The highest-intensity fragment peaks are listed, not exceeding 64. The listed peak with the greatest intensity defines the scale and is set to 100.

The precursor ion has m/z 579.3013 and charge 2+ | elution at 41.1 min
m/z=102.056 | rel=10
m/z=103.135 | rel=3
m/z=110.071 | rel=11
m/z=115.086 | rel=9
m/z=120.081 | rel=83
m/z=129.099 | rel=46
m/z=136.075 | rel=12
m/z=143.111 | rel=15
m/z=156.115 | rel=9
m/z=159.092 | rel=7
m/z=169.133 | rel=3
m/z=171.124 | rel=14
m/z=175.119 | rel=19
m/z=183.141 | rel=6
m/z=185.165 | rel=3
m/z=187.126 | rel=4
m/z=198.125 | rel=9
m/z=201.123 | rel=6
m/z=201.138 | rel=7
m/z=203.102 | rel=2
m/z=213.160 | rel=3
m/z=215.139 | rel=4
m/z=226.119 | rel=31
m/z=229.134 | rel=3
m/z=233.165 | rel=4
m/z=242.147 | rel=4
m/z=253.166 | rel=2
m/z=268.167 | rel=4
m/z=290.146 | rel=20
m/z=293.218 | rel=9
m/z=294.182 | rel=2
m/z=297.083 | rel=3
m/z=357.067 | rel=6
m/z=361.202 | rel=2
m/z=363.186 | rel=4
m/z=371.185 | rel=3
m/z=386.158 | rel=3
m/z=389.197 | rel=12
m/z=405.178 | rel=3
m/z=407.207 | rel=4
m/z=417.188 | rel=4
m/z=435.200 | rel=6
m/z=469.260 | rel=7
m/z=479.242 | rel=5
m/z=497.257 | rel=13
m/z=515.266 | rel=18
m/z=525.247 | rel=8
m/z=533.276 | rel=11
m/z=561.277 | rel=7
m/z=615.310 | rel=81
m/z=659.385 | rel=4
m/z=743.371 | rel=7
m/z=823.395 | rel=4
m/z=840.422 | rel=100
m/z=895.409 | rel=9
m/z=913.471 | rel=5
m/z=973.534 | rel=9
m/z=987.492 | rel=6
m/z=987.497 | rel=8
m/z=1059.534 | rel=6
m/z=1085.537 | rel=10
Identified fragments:
- 120.081: Imm-F
- 175.119: y1
- 198.125: internal PQ-28
- 226.119: internal PQ
- 290.146: y2
- 363.186: y6-18^2
- 405.178: y3
- 615.310: y5
- 743.371: y6
- 823.395: y7-17
- 840.422: y7
- 987.492: y8
First choice: GLFPQPLDDR - 99%
Mods: none
Formula: C52H80N14O16
Calculated mass: 1156.5877 Da
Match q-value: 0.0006
Peptide ends: one end was not made by the enzyme
Order not shown by the fragments: G1-L2, P6-L7

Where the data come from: Peptides were produced with trypsin as the protease.